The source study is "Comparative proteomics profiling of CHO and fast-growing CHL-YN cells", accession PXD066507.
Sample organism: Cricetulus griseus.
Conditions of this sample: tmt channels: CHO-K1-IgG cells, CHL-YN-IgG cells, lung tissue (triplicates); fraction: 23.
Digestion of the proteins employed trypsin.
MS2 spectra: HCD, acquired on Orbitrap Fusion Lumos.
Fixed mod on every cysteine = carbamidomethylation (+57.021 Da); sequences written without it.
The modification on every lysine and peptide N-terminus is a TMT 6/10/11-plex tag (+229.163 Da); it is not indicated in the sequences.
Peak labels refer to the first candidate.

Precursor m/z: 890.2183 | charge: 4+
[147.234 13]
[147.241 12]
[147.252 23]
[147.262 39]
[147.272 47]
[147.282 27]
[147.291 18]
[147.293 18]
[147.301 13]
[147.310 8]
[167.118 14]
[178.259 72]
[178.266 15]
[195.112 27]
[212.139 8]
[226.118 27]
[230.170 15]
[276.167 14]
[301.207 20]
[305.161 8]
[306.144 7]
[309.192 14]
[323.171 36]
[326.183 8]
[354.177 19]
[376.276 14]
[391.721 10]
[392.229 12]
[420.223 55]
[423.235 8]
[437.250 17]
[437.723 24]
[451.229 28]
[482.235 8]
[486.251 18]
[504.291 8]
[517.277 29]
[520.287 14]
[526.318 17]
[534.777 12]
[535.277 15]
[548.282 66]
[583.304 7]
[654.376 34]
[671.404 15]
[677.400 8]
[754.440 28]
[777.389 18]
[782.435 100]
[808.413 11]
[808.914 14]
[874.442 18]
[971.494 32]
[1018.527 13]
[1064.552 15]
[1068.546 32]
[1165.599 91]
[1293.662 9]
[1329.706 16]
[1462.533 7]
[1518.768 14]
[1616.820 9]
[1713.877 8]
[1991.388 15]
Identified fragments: y7 777.389, y8 874.442, y8²⁺ 437.723, y9 971.494, y9²⁺ 486.251, y10 1068.546, y10²⁺ 534.777, y11 1165.599, y11²⁺ 583.304, y12 1293.662, y14 1518.768, y15²⁺ 808.413, b1 301.207, b3 526.318, b4 654.376, b5 782.435, b10 1329.706, y3-NH3 326.183, a5 754.440, int(QPP) 323.171, int(PQQ) 354.177, int(QPPP) 420.223, int(QQPP) 451.229, int(PQQQ) 482.235, int(PPPPQ) 517.277, int(PPPQQ) 548.282, intact tag 230.170, y10²⁺ iso1 535.277, y15²⁺ iso1 808.914
Best match: APQQQPPPQQPPPPQPPPQQPPPPPSYSPAR
ID confidence: 0.90
Competing matches: none
PTMs: only the fixed ones; Calculated monoisotopic mass: 3556.8418 Da; Precursor error: +0.6 ppm; Share of listed intensity explained: 57%; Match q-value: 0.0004; Neutral mass: 3556.844 Da; Stretches of unproven order: P2-Q3, P6-Q10, P11-P16, P18-Q19, P25-R31